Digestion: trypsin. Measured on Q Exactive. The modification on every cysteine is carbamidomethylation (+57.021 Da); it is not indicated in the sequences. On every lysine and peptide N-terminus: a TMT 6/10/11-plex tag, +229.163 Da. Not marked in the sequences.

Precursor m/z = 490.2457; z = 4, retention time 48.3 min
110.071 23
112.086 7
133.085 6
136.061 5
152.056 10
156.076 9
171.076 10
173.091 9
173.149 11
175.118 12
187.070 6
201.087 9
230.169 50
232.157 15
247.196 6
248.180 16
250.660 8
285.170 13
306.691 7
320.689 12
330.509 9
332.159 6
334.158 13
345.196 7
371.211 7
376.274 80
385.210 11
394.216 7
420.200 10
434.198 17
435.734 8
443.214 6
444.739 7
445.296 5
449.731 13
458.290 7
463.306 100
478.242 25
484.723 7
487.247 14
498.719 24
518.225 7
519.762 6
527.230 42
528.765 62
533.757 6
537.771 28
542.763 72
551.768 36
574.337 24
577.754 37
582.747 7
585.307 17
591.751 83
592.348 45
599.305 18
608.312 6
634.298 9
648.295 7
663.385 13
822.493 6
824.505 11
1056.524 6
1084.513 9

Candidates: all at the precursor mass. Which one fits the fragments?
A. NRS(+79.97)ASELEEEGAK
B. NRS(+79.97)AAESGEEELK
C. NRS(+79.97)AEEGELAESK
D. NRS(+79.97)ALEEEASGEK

C = NRS(+79.97)AEEGELAESK. Tally of matched b and y ions: 3 for A, 3 for B, 12 for C and 3 for D.

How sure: confident, 99%
Assigned peaks:
* 112.086 = Imm-R-NH3
* 173.091 = internal AE-CO
* 187.070 = internal EG
* 201.087 = internal AE
* 230.169 = whole tag
* 232.157 = y2 2+
* 250.660 = b2 2+
* 285.170 = b3-H3PO4 2+
* 320.689 = b4-H3PO4 2+
* 334.158 = b3 2+
* 376.274 = y1
* 385.210 = b5-H3PO4 2+
* 434.198 = b5 2+
* 443.214 = internal ELAE
* 445.296 = y2-H2O
* 449.731 = b6-H3PO4 2+
* 463.306 = y2
* 478.242 = b7-H3PO4 2+
* 498.719 = b6 2+
* 518.225 = b7-H2O 2+
* 527.230 = b7 2+
* 542.763 = b8-H3PO4 2+
* 574.337 = y3-H2O
* 582.747 = b8-H2O 2+
* 591.751 = b8 2+
* 592.348 = y3
* 599.305 = b9-H3PO4 2+
* 648.295 = b9 2+
* 663.385 = y4
* 1084.513 = b8-H3PO4